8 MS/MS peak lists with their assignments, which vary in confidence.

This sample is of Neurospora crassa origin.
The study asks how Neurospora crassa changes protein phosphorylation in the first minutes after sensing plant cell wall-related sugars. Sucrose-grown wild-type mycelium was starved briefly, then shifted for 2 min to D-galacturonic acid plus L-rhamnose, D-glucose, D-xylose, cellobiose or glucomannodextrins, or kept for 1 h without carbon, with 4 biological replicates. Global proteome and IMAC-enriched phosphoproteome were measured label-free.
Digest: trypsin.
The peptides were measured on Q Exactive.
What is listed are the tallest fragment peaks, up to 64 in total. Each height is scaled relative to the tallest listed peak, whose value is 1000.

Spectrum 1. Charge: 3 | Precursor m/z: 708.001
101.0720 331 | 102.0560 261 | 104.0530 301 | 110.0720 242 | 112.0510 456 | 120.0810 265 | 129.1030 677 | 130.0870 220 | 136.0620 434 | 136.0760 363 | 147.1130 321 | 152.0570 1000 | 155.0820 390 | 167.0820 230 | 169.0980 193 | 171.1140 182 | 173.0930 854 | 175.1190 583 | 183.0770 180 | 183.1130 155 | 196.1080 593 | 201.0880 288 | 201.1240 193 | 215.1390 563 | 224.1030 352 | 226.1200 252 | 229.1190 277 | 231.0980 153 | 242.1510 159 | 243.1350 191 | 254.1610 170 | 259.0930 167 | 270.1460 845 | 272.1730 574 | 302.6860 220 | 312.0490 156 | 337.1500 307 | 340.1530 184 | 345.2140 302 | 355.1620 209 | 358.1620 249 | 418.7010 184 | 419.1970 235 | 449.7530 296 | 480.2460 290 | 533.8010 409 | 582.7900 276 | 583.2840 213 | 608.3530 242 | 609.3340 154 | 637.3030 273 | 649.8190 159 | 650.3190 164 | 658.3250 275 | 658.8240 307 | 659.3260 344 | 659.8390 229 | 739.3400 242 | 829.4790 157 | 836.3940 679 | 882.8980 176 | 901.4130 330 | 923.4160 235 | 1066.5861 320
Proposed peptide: EAATEEVEVPAS(ph)PVKEAASK
Estimated confidence: 90%
Formula: C87H145N22O37P | Bonds covered: 4 of 19 | Protein: Involucrin repeat protein (NCU02793, V5IRA6) | Observed mass: 2120.981 Da
Peaks accounted for:
101.0720 331 "none" | 102.0560 261 "a1" | 104.0530 301 "none" | 110.0720 242 "none" | 112.0510 456 "none" | 120.0810 265 "none" | 129.1030 677 "y1-H2O" | 130.0870 220 "y1-NH3" | 136.0620 434 "none" | 136.0760 363 "none" | 147.1130 321 "y1" | 152.0570 1000 "none" | 155.0820 390 "none" | 167.0820 230 "none" | 169.0980 193 "none" | 171.1140 182 "none" | 173.0930 854 "a2" | 175.1190 583 "none" | 183.0770 180 "b2-H2O" | 183.1130 155 "none" | 196.1080 593 "none" | 201.0880 288 "b2" | 201.1240 193 "none" | 215.1390 563 "none" | 224.1030 352 "none" | 226.1200 252 "none" | 229.1190 277 "none" | 231.0980 153 "none" | 242.1510 159 "none" | 243.1350 191 "none" | 254.1610 170 "none" | 259.0930 167 "none" | 270.1460 845 "none" | 272.1730 574 "none" | 302.6860 220 "none" | 312.0490 156 "none" | 337.1500 307 "none" | 340.1530 184 "none" | 345.2140 302 "none" | 355.1620 209 "b4-H2O" | 358.1620 249 "none" | 418.7010 184 "none" | 419.1970 235 "none" | 449.7530 296 "y9-H3PO4²⁺" | 480.2460 290 "none" | 533.8010 409 "y11-H3PO4²⁺" | 582.7900 276 "y11²⁺" | 583.2840 213 "none" | 608.3530 242 "none" | 609.3340 154 "none" | 637.3030 273 "none" | 649.8190 159 "none" | 650.3190 164 "none" | 658.3250 275 "none" | 658.8240 307 "none" | 659.3260 344 "none" | 659.8390 229 "none" | 739.3400 242 "none" | 829.4790 157 "y8" | 836.3940 679 "none" | 882.8980 176 "none" | 901.4130 330 "none" | 923.4160 235 "none" | 1066.5861 320 "y11-H3PO4"

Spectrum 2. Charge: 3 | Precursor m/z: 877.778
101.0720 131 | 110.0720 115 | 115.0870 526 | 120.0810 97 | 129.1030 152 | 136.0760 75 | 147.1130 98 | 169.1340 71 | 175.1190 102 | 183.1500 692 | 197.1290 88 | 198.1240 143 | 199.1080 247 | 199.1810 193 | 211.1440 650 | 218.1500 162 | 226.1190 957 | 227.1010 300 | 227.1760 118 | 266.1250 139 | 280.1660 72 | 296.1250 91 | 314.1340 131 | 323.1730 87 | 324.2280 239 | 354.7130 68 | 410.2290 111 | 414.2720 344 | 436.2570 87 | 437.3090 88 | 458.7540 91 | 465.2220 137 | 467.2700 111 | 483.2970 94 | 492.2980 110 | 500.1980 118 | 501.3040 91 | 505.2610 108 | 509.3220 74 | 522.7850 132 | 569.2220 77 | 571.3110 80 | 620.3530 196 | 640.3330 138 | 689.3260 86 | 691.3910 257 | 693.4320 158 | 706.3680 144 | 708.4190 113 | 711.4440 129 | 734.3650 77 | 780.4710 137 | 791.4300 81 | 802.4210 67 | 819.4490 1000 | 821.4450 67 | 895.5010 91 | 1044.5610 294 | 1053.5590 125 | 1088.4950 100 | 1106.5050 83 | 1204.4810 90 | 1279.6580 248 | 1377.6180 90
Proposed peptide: ILQHQAQPQPLPESADS(ph)PLSPVAK
Estimated confidence: 95%
Formula: C113H184N31O39P | Bonds covered: 14 of 23 | Protein: Myosin chain-like-1 protein (mcl-1, Q1K6U1) | Observed mass: 2630.312 Da
Peaks accounted for:
101.0720 131 "imm(Q)" | 110.0720 115 "imm(H)" | 115.0870 526 "none" | 120.0810 97 "none" | 129.1030 152 "y1-H2O" | 136.0760 75 "none" | 147.1130 98 "y1" | 169.1340 71 "PV-CO internal" | 175.1190 102 "none" | 183.1500 692 "PL-CO internal" | 197.1290 88 "PV internal" | 198.1240 143 "QP-CO internal" | 199.1080 247 "PE-CO internal" | 199.1810 193 "a2" | 211.1440 650 "PL internal" | 218.1500 162 "y2" | 226.1190 957 "QP internal" | 227.1010 300 "PE internal" | 227.1760 118 "b2" | 266.1250 139 "QH internal" | 280.1660 72 "none" | 296.1250 91 "PES-H2O internal" | 314.1340 131 "PES internal" | 323.1730 87 "PQP internal" | 324.2280 239 "none" | 354.7130 68 "none" | 410.2290 111 "b7²⁺" | 414.2720 344 "y4" | 436.2570 87 "PQPL internal" | 437.3090 88 "none" | 458.7540 91 "b8²⁺" | 465.2220 137 "QHQA internal" | 467.2700 111 "none" | 483.2970 94 "y5-H2O" | 492.2980 110 "b4" | 500.1980 118 "PESAD internal" | 501.3040 91 "y5" | 505.2610 108 "none" | 509.3220 74 "none" | 522.7850 132 "b9²⁺" | 569.2220 77 "none" | 571.3110 80 "b10²⁺" | 620.3530 196 "b5" | 640.3330 138 "y13-H3PO4²⁺" | 689.3260 86 "y13²⁺" | 691.3910 257 "b6" | 693.4320 158 "y7-H2O" | 706.3680 144 "none" | 708.4190 113 "none" | 711.4440 129 "y7" | 734.3650 77 "none" | 780.4710 137 "y8-H3PO4" | 791.4300 81 "none" | 802.4210 67 "b7-NH3" | 819.4490 1000 "b7" | 821.4450 67 "none" | 895.5010 91 "none" | 1044.5610 294 "b9" | 1053.5590 125 "y11-H3PO4" | 1088.4950 100 "none" | 1106.5050 83 "none" | 1204.4810 90 "none" | 1279.6580 248 "y13-H3PO4" | 1377.6180 90 "none"

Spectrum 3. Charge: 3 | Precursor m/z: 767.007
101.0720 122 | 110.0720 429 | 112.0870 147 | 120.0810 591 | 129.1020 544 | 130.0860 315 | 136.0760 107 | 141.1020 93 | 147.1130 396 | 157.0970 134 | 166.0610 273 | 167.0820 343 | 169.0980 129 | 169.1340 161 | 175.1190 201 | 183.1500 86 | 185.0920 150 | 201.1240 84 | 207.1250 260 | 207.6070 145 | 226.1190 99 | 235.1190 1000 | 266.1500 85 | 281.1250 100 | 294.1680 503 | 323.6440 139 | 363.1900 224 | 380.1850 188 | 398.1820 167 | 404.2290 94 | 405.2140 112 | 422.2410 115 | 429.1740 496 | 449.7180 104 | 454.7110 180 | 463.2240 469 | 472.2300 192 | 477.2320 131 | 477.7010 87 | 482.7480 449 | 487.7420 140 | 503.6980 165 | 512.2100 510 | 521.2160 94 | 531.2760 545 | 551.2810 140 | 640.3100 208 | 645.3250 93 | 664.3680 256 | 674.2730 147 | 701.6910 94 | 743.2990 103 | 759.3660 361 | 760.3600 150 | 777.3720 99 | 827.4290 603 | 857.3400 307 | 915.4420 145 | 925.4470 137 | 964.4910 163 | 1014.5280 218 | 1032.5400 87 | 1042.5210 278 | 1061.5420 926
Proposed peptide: RHS(ph)NVS(ph)NPSVPHYLEQFK
Estimated confidence: 98%
Formula: C95H145N29O34P2 | Bonds covered: 9 of 17 | Protein: STF2-like protein (NCU04314, Q7S7L2) | Observed mass: 2297.999 Da
Peaks accounted for:
101.0720 122 "imm(Q)" | 110.0720 429 "imm(H)" | 112.0870 147 "imm(R-NH3)" | 120.0810 591 "imm(F)" | 129.1020 544 "y1-H2O" | 130.0860 315 "y1-NH3" | 136.0760 107 "imm(Y)" | 141.1020 93 "none" | 147.1130 396 "y1" | 157.0970 134 "PS-CO internal" | 166.0610 273 "none" | 167.0820 343 "PS-H2O internal" | 169.0980 129 "none" | 169.1340 161 "none" | 175.1190 201 "none" | 183.1500 86 "none" | 185.0920 150 "PS internal" | 201.1240 84 "none" | 207.1250 260 "PH-CO internal" | 207.6070 145 "none" | 226.1190 99 "none" | 235.1190 1000 "PH internal" | 266.1500 85 "none" | 281.1250 100 "none" | 294.1680 503 "b2" | 323.6440 139 "none" | 363.1900 224 "b3-H3PO4" | 380.1850 188 "none" | 398.1820 167 "PHY internal" | 404.2290 94 "y3-H2O" | 405.2140 112 "y3-NH3" | 422.2410 115 "y3" | 429.1740 496 "b7-H3PO4²⁺" | 449.7180 104 "none" | 454.7110 180 "none" | 463.2240 469 "none" | 472.2300 192 "none" | 477.2320 131 "b4-H3PO4" | 477.7010 87 "b8-H3PO4²⁺" | 482.7480 449 "y7²⁺" | 487.7420 140 "none" | 503.6980 165 "none" | 512.2100 510 "none" | 521.2160 94 "b9-H3PO4²⁺" | 531.2760 545 "y8²⁺" | 551.2810 140 "y4" | 640.3100 208 "PHYLE internal" | 645.3250 93 "none" | 664.3680 256 "y5" | 674.2730 147 "b5" | 701.6910 94 "none" | 743.2990 103 "b6-H3PO4" | 759.3660 361 "none" | 760.3600 150 "none" | 777.3720 99 "none" | 827.4290 603 "y6" | 857.3400 307 "b7-H3PO4" | 915.4420 145 "none" | 925.4470 137 "none" | 964.4910 163 "y7" | 1014.5280 218 "none" | 1032.5400 87 "none" | 1042.5210 278 "none" | 1061.5420 926 "y8"

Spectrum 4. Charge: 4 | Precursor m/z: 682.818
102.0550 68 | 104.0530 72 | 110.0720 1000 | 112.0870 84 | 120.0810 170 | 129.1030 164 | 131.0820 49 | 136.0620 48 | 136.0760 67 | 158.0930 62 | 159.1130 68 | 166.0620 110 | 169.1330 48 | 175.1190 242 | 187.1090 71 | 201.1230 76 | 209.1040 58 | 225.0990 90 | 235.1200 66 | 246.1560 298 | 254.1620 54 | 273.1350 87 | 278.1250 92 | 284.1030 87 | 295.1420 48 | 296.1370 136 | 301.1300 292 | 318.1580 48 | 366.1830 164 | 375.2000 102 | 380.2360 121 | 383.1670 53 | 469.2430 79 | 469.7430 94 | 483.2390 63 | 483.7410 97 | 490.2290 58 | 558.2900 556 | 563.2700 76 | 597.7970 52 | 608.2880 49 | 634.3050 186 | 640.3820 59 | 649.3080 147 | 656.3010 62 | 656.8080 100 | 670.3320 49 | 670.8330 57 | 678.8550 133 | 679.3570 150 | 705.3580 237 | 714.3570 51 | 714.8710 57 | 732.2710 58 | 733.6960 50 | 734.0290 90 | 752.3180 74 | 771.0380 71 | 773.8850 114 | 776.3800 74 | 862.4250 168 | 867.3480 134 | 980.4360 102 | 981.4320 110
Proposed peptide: SAHSVSSLLSDHPQS(ph)PRPGQFSGGGR
Estimated confidence: 90%
Formula: C111H175N38O41P | Bonds covered: 7 of 25 | Protein: Uncharacterized protein (NCU01818, Q7RWC3) | Observed mass: 2727.243 Da
Peaks accounted for:
102.0550 68 "none" | 104.0530 72 "none" | 110.0720 1000 "imm(H)" | 112.0870 84 "imm(R-NH3)" | 120.0810 170 "imm(F)" | 129.1030 164 "none" | 131.0820 49 "a2" | 136.0620 48 "none" | 136.0760 67 "none" | 158.0930 62 "y1-NH3" | 159.1130 68 "none" | 166.0620 110 "none" | 169.1330 48 "none" | 175.1190 242 "y1" | 187.1090 71 "none" | 201.1230 76 "none" | 209.1040 58 "none" | 225.0990 90 "none" | 235.1200 66 "none" | 246.1560 298 "none" | 254.1620 54 "none" | 273.1350 87 "none" | 278.1250 92 "b3-H2O" | 284.1030 87 "none" | 295.1420 48 "none" | 296.1370 136 "b3" | 301.1300 292 "none" | 318.1580 48 "none" | 366.1830 164 "none" | 375.2000 102 "none" | 380.2360 121 "none" | 383.1670 53 "b4" | 469.2430 79 "none" | 469.7430 94 "none" | 483.2390 63 "none" | 483.7410 97 "none" | 490.2290 58 "none" | 558.2900 556 "y11²⁺" | 563.2700 76 "none" | 597.7970 52 "none" | 608.2880 49 "none" | 634.3050 186 "none" | 640.3820 59 "none" | 649.3080 147 "none" | 656.3010 62 "b7" | 656.8080 100 "none" | 670.3320 49 "none" | 670.8330 57 "none" | 678.8550 133 "none" | 679.3570 150 "none" | 705.3580 237 "y14-H3PO4²⁺" | 714.3570 51 "none" | 714.8710 57 "none" | 732.2710 58 "none" | 733.6960 50 "none" | 734.0290 90 "none" | 752.3180 74 "none" | 771.0380 71 "none" | 773.8850 114 "y15-H3PO4²⁺" | 776.3800 74 "none" | 862.4250 168 "y9" | 867.3480 134 "none" | 980.4360 102 "y18²⁺" | 981.4320 110 "none"

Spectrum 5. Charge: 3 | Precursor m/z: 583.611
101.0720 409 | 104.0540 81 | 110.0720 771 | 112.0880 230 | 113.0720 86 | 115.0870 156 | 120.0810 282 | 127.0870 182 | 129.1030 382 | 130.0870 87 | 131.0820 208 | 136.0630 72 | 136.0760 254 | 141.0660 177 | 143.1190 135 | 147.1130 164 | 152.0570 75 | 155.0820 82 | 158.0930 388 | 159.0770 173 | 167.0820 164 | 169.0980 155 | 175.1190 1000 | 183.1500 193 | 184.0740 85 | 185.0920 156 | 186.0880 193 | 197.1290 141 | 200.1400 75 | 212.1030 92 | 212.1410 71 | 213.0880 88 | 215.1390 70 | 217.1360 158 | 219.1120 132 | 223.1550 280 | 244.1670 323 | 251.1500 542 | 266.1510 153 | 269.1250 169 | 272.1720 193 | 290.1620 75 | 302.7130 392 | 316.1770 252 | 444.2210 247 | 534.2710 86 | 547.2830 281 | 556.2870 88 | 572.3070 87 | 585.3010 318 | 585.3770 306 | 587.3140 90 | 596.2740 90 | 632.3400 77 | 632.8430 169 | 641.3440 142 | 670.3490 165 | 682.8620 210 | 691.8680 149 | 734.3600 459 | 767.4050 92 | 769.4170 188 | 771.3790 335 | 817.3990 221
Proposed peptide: ASQTGIPRS(ph)PMVGPDR
Estimated confidence: 80%
Next best: ASQT(ph)GIPRSPMVGPDR (5%); anything else (15%)
The fragments leave the site open.
Protein: Calcium permease (NCU05360, Q1K8L3) | Observed mass: 1747.811 Da
Peaks accounted for for the first candidate:
101.0720 409 "imm(Q)" | 104.0540 81 "imm(M)" | 110.0720 771 "none" | 112.0880 230 "imm(R-NH3)" | 113.0720 86 "none" | 115.0870 156 "none" | 120.0810 282 "none" | 127.0870 182 "none" | 129.1030 382 "none" | 130.0870 87 "none" | 131.0820 208 "a2" | 136.0630 72 "none" | 136.0760 254 "none" | 141.0660 177 "b2-H2O" | 143.1190 135 "none" | 147.1130 164 "none" | 152.0570 75 "none" | 155.0820 82 "none" | 158.0930 388 "y1-NH3" | 159.0770 173 "b2" | 167.0820 164 "none" | 169.0980 155 "none" | 175.1190 1000 "y1" | 183.1500 193 "none" | 184.0740 85 "none" | 185.0920 156 "none" | 186.0880 193 "none" | 197.1290 141 "none" | 200.1400 75 "none" | 212.1030 92 "none" | 212.1410 71 "none" | 213.0880 88 "none" | 215.1390 70 "none" | 217.1360 158 "none" | 219.1120 132 "none" | 223.1550 280 "none" | 244.1670 323 "none" | 251.1500 542 "none" | 266.1510 153 "none" | 269.1250 169 "b3-H2O" | 272.1720 193 "none" | 290.1620 75 "none" | 302.7130 392 "none" | 316.1770 252 "none" | 444.2210 247 "y4" | 534.2710 86 "none" | 547.2830 281 "y10-H3PO4²⁺" | 556.2870 88 "none" | 572.3070 87 "none" | 585.3010 318 "none" | 585.3770 306 "none" | 587.3140 90 "none" | 596.2740 90 "y10²⁺" | 632.3400 77 "y12-H3PO4²⁺" | 632.8430 169 "none" | 641.3440 142 "none" | 670.3490 165 "none" | 682.8620 210 "y13-H3PO4²⁺" | 691.8680 149 "none" | 734.3600 459 "none" | 767.4050 92 "none" | 769.4170 188 "none" | 771.3790 335 "y7" | 817.3990 221 "none"

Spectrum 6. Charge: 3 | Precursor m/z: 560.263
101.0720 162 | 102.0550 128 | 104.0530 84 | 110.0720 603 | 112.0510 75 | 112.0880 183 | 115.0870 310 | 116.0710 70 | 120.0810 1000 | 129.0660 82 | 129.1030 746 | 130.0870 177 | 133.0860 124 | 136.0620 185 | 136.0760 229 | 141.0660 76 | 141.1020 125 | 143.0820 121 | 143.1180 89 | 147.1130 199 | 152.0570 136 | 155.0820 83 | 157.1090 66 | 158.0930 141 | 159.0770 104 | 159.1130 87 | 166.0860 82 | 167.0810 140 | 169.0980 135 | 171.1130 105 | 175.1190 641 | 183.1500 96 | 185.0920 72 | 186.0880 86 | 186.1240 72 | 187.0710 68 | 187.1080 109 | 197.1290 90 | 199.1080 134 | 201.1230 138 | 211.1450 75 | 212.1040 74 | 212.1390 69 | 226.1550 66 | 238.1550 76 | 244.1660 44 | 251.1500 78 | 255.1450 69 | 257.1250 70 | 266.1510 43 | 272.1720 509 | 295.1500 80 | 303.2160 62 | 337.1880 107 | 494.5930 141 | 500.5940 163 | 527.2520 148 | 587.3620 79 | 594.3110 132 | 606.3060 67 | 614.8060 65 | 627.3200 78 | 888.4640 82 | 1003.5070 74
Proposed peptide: AANAHLDMS(ph)TGNLKR
Estimated confidence: 60%
Next best: AANAHLDMST(ph)GNLKR (35%)
The fragments leave the site open.
Protein: Major facilitator superfamily (MFS) profile domain-containing protein (NCU09156, U9W4F6) | Observed mass: 1677.767 Da
Peaks accounted for for the first candidate:
101.0720 162 "none" | 102.0550 128 "none" | 104.0530 84 "imm(M)" | 110.0720 603 "imm(H)" | 112.0510 75 "none" | 112.0880 183 "imm(R-NH3)" | 115.0870 310 "a2" | 116.0710 70 "none" | 120.0810 1000 "none" | 129.0660 82 "none" | 129.1030 746 "none" | 130.0870 177 "none" | 133.0860 124 "none" | 136.0620 185 "none" | 136.0760 229 "none" | 141.0660 76 "none" | 141.1020 125 "none" | 143.0820 121 "b2" | 143.1180 89 "none" | 147.1130 199 "none" | 152.0570 136 "none" | 155.0820 83 "none" | 157.1090 66 "y1-H2O" | 158.0930 141 "y1-NH3" | 159.0770 104 "none" | 159.1130 87 "none" | 166.0860 82 "none" | 167.0810 140 "none" | 169.0980 135 "none" | 171.1130 105 "none" | 175.1190 641 "y1" | 183.1500 96 "none" | 185.0920 72 "none" | 186.0880 86 "none" | 186.1240 72 "none" | 187.0710 68 "none" | 187.1080 109 "none" | 197.1290 90 "none" | 199.1080 134 "none" | 201.1230 138 "none" | 211.1450 75 "none" | 212.1040 74 "none" | 212.1390 69 "none" | 226.1550 66 "none" | 238.1550 76 "none" | 244.1660 44 "none" | 251.1500 78 "none" | 255.1450 69 "none" | 257.1250 70 "b3" | 266.1510 43 "none" | 272.1720 509 "none" | 295.1500 80 "none" | 303.2160 62 "y2" | 337.1880 107 "none" | 494.5930 141 "none" | 500.5940 163 "none" | 527.2520 148 "none" | 587.3620 79 "y5" | 594.3110 132 "none" | 606.3060 67 "none" | 614.8060 65 "none" | 627.3200 78 "y11-H3PO4²⁺" | 888.4640 82 "y8-H3PO4" | 1003.5070 74 "y9-H3PO4"

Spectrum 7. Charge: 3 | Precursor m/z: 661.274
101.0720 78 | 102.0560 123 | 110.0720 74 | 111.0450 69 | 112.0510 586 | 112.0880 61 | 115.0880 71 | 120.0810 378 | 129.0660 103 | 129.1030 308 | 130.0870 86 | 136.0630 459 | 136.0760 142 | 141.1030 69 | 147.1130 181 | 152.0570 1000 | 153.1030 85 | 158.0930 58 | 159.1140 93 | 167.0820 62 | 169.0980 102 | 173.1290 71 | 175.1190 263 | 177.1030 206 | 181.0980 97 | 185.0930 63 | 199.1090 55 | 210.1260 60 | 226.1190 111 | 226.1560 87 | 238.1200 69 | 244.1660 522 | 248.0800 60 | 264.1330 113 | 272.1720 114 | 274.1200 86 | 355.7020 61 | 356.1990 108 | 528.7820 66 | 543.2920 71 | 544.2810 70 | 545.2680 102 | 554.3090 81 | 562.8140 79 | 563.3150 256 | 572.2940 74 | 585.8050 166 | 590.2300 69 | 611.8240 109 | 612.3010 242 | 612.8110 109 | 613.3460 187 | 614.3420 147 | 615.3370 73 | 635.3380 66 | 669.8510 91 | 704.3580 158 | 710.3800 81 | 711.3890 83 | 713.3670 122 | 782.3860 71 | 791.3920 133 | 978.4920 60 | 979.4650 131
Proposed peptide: GFS(ph)SSS(ph)VNQLNRPESGR
Estimated confidence: 50%
Next best: GFSS(ph)SS(ph)VNQLNRPESGR (40%)
The fragments leave the site open.
Protein: CSI2 protein (NCU04160, Q1K7K2) | Observed mass: 1980.800 Da
Peaks accounted for for the first candidate:
101.0720 78 "imm(Q)" | 102.0560 123 "imm(E)" | 110.0720 74 "none" | 111.0450 69 "none" | 112.0510 586 "none" | 112.0880 61 "imm(R-NH3)" | 115.0880 71 "none" | 120.0810 378 "imm(F)" | 129.0660 103 "none" | 129.1030 308 "none" | 130.0870 86 "none" | 136.0630 459 "none" | 136.0760 142 "none" | 141.1030 69 "none" | 147.1130 181 "none" | 152.0570 1000 "none" | 153.1030 85 "none" | 158.0930 58 "y1-NH3" | 159.1140 93 "none" | 167.0820 62 "none" | 169.0980 102 "none" | 173.1290 71 "none" | 175.1190 263 "y1" | 177.1030 206 "a2" | 181.0980 97 "none" | 185.0930 63 "none" | 199.1090 55 "none" | 210.1260 60 "none" | 226.1190 111 "none" | 226.1560 87 "none" | 238.1200 69 "none" | 244.1660 522 "none" | 248.0800 60 "none" | 264.1330 113 "y5-H2O²⁺" | 272.1720 114 "none" | 274.1200 86 "b3-H3PO4" | 355.7020 61 "none" | 356.1990 108 "none" | 528.7820 66 "y9²⁺" | 543.2920 71 "none" | 544.2810 70 "none" | 545.2680 102 "y5" | 554.3090 81 "none" | 562.8140 79 "none" | 563.3150 256 "none" | 572.2940 74 "none" | 585.8050 166 "y10²⁺" | 590.2300 69 "none" | 611.8240 109 "none" | 612.3010 242 "none" | 612.8110 109 "none" | 613.3460 187 "none" | 614.3420 147 "none" | 615.3370 73 "none" | 635.3380 66 "y11²⁺" | 669.8510 91 "y12-H3PO4²⁺" | 704.3580 158 "none" | 710.3800 81 "none" | 711.3890 83 "none" | 713.3670 122 "y13-H3PO4²⁺" | 782.3860 71 "none" | 791.3920 133 "none" | 978.4920 60 "none" | 979.4650 131 "none"

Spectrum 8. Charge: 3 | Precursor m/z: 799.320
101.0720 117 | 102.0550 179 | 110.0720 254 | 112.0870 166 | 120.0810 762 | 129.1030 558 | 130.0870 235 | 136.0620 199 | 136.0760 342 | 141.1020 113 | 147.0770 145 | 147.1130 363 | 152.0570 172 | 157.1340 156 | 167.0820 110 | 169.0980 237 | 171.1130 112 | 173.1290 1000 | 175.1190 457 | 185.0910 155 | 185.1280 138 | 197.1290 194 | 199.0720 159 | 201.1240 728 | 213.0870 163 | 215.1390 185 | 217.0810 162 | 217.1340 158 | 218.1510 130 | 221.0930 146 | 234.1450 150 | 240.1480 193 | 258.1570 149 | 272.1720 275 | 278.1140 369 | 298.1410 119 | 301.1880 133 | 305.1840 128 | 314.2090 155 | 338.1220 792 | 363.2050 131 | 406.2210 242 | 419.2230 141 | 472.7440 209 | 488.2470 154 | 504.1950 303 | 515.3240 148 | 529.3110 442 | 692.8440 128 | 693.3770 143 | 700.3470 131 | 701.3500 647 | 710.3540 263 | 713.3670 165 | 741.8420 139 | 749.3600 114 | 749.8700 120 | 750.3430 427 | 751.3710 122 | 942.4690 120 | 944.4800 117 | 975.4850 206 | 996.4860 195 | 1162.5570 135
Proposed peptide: YGGLPSDNGS(ph)T(ph)PDPFSDPKER
Estimated confidence: 45%
Next best: YGGLPS(ph)DNGST(ph)PDPFSDPKER (25%); YGGLPS(ph)DNGS(ph)TPDPFSDPKER (10%); anything else (20%)
The fragments leave the site open.
Protein: chitin synthase (chs-5, Q7RVP6) | Observed mass: 2394.938 Da
Peaks accounted for for the first candidate:
101.0720 117 "none" | 102.0550 179 "imm(E)" | 110.0720 254 "none" | 112.0870 166 "imm(R-NH3)" | 120.0810 762 "imm(F)" | 129.1030 558 "none" | 130.0870 235 "none" | 136.0620 199 "none" | 136.0760 342 "imm(Y)" | 141.1020 113 "none" | 147.0770 145 "none" | 147.1130 363 "none" | 152.0570 172 "none" | 157.1340 156 "none" | 167.0820 110 "none" | 169.0980 237 "none" | 171.1130 112 "none" | 173.1290 1000 "none" | 175.1190 457 "y1" | 185.0910 155 "none" | 185.1280 138 "none" | 197.1290 194 "none" | 199.0720 159 "none" | 201.1240 728 "none" | 213.0870 163 "none" | 215.1390 185 "none" | 217.0810 162 "none" | 217.1340 158 "none" | 218.1510 130 "none" | 221.0930 146 "b2" | 234.1450 150 "none" | 240.1480 193 "none" | 258.1570 149 "none" | 272.1720 275 "none" | 278.1140 369 "b3" | 298.1410 119 "none" | 301.1880 133 "none" | 305.1840 128 "none" | 314.2090 155 "none" | 338.1220 792 "none" | 363.2050 131 "none" | 406.2210 242 "none" | 419.2230 141 "none" | 472.7440 209 "none" | 488.2470 154 "b5" | 504.1950 303 "none" | 515.3240 148 "none" | 529.3110 442 "y4" | 692.8440 128 "none" | 693.3770 143 "none" | 700.3470 131 "none" | 701.3500 647 "none" | 710.3540 263 "none" | 713.3670 165 "y6-H2O" | 741.8420 139 "none" | 749.3600 114 "none" | 749.8700 120 "none" | 750.3430 427 "none" | 751.3710 122 "none" | 942.4690 120 "none" | 944.4800 117 "none" | 975.4850 206 "y8" | 996.4860 195 "none" | 1162.5570 135 "none"